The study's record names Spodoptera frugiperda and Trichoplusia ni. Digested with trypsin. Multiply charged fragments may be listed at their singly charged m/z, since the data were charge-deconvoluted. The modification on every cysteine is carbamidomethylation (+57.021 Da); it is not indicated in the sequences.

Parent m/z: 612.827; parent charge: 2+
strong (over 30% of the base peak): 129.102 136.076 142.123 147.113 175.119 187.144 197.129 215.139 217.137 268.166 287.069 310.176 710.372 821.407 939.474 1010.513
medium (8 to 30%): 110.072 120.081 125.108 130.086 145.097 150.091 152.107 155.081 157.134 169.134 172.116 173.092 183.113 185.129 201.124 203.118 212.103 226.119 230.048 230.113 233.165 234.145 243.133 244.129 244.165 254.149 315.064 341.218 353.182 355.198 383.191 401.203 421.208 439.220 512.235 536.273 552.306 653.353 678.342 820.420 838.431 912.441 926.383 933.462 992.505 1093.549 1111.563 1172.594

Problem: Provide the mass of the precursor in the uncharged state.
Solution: Result 1223.639 Da; calc: (m/z − 1.00728) × 2.

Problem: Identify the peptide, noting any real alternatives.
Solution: LTATQGTLEYK (confidence 0.99)

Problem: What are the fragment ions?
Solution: 197.13 -> b2-H2O | 187.14 -> a2 | 310.18 -> y2 | 129.10 -> y1-H2O | 710.37 -> y6 | 215.14 -> b2 | 147.11 -> y1 | 939.47 -> y8 | 1010.51 -> y9 | 136.08 -> Y immonium | 821.41 -> y7-NH3 | 268.17 -> b3-H2O | 130.09 -> y1-NH3 | 421.21 -> y3-H2O | 173.09 -> int(TA) | 145.10 -> int(TA-CO) | 439.22 -> y3 | 552.31 -> y4 | 838.43 -> y7 | 820.42 -> y7-H2O | 1111.56 -> y10 | 243.13 -> int(LE) | 230.11 -> int(TQ) | 401.20 -> int(GTLE) | 653.35 -> y5 | 155.08 -> int(TA-H2O) | 992.51 -> y9-H2O | 1093.55 -> y10-H2O | 212.10 -> int(TQ-H2O)

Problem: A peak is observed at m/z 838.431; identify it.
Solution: The signal at m/z 838.431 is annotated y7: the last 7 residues (QGTLEYK), charge 1+.

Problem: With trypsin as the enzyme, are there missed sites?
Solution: No.

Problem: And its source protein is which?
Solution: Mitochondrial import receptor subunit TOM40 homolog 1 (LOC118280699, A0A2H1WBQ1, Spodoptera frugiperda), residues 136 to 146 (other genes whose proteins hold it: 1).

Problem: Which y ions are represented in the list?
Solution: y1, y2, y3, y4, y5, y6, y7, y8, y9 and y10.